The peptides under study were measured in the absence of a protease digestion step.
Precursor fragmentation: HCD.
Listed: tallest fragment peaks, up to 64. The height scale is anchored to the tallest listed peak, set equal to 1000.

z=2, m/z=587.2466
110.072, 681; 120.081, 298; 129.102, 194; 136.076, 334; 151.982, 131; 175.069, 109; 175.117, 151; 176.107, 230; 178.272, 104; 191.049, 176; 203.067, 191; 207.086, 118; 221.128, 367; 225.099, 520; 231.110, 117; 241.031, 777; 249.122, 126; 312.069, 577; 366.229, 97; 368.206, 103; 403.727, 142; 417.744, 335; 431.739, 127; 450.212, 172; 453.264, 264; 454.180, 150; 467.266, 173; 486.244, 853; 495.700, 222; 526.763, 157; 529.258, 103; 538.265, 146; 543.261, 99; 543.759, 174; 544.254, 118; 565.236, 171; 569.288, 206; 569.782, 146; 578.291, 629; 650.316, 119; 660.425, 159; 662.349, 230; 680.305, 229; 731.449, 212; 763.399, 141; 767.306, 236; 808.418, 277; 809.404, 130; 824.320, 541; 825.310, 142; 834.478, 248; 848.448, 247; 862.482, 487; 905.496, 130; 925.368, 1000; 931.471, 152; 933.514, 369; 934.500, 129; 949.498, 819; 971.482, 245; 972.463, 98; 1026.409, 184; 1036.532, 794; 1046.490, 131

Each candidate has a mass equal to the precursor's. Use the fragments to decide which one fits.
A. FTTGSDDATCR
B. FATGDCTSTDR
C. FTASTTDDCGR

Answer: A

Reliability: 99%
What each peak is:
* 175.12 = y1
* 450.21 = y4
* 565.24 = y5
* 767.31 = y7
* 824.32 = y8
* 925.37 = y9
* 1026.41 = y10
* 249.12 = b2
* 454.18 = y9-H2O 2+
* 231.11 = b2-H2O
* 221.13 = a2
* 120.08 = imm(F)